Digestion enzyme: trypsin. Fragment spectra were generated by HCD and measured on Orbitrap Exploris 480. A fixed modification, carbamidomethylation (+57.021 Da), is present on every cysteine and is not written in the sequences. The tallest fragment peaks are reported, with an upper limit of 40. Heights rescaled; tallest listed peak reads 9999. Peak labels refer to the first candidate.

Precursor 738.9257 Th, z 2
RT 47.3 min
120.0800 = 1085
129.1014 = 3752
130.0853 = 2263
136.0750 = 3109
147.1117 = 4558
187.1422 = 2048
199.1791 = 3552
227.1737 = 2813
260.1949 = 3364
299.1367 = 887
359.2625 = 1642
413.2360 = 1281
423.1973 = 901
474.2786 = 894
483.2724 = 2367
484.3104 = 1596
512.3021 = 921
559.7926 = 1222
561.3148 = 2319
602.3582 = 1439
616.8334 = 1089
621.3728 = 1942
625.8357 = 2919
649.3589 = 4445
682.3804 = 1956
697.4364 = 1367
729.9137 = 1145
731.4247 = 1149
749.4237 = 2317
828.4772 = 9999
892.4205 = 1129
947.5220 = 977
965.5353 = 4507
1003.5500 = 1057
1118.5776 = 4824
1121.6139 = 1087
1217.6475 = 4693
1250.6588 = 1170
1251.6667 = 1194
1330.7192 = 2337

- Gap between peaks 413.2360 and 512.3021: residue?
  The peaks are 99.0661 apart, matching valine (V) with residue mass 99.0684.

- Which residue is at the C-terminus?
  Lysine (K)

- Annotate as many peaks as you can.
  y_8: 828.48
b_11: 1118.58
b_12: 1217.65
y_1: 147.11
y_9: 965.54
b_6: 649.36
y_1-H2O: 129.10
a_2: 199.18
y_2: 260.19
y_12^2+: 625.84
b_2: 227.17
y_9^2+: 483.27
b_13: 1330.72
y_11^2+: 561.31
y_1-NH3: 130.09
y_13^2+: 682.38
y_3: 359.26
a_5: 484.31
b_4: 413.24
b_11^2+: 559.79
y_12 isotope: 1251.67
y_12: 1250.66
y_7: 731.42
precursor-H2O^2+: 729.91
y_12-H2O^2+: 616.83
y_11: 1121.61
b_10: 1003.55
y_9-H2O: 947.52
b_5: 512.30
internal EGVH: 423.20

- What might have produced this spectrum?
  #1 LLEGVHPSAVDVLK (99%)